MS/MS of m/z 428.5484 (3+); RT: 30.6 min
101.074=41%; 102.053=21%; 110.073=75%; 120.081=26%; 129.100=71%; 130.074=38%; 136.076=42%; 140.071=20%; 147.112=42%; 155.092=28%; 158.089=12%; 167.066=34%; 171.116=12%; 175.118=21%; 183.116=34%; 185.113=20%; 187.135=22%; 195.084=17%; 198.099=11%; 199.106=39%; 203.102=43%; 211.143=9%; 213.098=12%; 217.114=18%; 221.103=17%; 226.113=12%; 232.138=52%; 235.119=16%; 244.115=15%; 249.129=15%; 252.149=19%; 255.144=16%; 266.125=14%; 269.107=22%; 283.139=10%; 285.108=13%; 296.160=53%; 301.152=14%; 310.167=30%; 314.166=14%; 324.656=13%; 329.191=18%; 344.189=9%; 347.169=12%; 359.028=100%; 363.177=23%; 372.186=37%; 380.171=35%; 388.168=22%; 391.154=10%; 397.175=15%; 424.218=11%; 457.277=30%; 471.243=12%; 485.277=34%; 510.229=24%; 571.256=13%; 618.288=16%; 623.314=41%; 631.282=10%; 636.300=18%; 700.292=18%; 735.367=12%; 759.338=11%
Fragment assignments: y1 (147.112) | y3 (424.218) | y4 (571.256) | y5 (700.292) | b3 (301.152) | b4 (372.186) | b5 (485.277) | y5-64 (636.300) | y6-64 (735.367) | b3-18 (283.139) | a4 (344.189) | a5 (457.277) | immonium Y (136.076)
Interpretation: KGDAIVEM(+15.99)NYK 0.90
Mods: oxidation on M8; Formula: C55H90N14O19S; Precursor error: +0.5 ppm; Intensity explained: 18%; Residues whose order the peaks leave open: K1-D3, N9-Y10

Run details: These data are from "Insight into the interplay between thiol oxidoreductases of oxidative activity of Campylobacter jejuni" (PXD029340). Material from Campylobacter jejuni subsp. jejuni 81116 was analysed. Conditions of this sample: strain: 81116; genome: CP000814; material: cells; extract: periplasmic proteins (osmotic shock, TCA precipitation); medium: BHI with 5% fetal bovine serum; time: 16-18 h; setting: microaerobic, 37 °C. Digestion: trypsin. These spectra were measured on Q Exactive.